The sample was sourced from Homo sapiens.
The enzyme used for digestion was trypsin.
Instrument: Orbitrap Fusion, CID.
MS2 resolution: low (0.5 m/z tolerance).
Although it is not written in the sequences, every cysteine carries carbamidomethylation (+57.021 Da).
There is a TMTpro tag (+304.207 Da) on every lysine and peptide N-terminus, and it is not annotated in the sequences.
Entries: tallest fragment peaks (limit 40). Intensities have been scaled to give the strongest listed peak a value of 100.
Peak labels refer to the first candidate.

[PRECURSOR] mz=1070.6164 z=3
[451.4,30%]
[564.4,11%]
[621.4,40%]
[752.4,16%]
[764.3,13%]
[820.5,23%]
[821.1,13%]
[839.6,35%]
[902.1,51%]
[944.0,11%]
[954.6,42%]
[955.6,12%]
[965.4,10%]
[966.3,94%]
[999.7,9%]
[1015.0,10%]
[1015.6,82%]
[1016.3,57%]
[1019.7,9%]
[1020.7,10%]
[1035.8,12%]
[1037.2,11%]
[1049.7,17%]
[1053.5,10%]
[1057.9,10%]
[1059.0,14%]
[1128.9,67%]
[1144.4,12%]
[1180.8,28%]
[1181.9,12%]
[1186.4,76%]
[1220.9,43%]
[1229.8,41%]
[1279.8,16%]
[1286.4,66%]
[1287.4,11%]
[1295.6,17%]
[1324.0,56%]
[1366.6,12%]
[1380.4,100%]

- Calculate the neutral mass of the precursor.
  (m/z − 1.00728) × 3 = 3208.827 Da.

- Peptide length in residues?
  Residue count: 20.

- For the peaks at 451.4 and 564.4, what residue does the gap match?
  gap=113.0; residue=leucine or isoleucine (L/I); residue mass=113.1

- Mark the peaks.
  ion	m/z
b19^2+	1380.4
b11^2+	966.3
b12^2+	1015.6
b15^2+	1186.4
b14^2+	1128.9
b17-18^2+	1286.4
y15^2+	1016.3
b18^2+	1324.0
b10^2+	902.1
b16-18^2+	1220.9
y6	954.6
b16^2+	1229.8
y3	621.4
y5	839.6
y1	451.4
y8	1180.8
b9^2+	820.5
y7-18	1049.7
b17^2+	1295.6
y9	1279.8
y4	752.4
b8^2+	764.3
y6 isotope	955.6
y8 isotope	1181.9
y2	564.4

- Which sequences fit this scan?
  EVKDVAEFLYQVLIDSMGLK (99%)

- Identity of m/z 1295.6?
  That peak, m/z 1295.6, is b17^2+: the first 17 residues (EVKDVAEFLYQVLIDSM), charge 2+.